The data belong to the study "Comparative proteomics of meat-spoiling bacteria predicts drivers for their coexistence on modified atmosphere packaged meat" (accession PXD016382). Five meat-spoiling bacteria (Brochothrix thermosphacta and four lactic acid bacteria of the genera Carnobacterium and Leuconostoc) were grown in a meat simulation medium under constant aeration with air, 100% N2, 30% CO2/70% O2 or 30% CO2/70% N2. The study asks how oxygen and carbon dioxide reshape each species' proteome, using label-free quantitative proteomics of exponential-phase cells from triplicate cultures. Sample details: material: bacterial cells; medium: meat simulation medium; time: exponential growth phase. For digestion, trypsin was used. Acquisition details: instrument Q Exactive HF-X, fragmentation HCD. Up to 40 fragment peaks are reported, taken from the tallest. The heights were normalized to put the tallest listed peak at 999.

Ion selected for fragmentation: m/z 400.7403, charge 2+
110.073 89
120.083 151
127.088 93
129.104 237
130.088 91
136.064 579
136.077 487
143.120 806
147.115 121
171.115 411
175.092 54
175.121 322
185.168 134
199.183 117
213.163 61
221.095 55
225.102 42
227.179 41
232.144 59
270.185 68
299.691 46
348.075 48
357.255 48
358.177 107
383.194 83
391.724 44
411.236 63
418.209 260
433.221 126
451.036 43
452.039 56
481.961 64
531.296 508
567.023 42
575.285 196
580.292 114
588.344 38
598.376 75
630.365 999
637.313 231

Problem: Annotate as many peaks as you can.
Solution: y1 +R 175.12 | y3 +NE 418.21 | y4 +L 531.30 | y5 +V 630.37 | b2 +AV 171.12 | b3 +V 270.19 | a2 143.12 | int. VL-CO 185.17 | int. VL 213.16

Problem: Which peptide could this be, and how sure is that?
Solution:
  AVVLNER | 0.95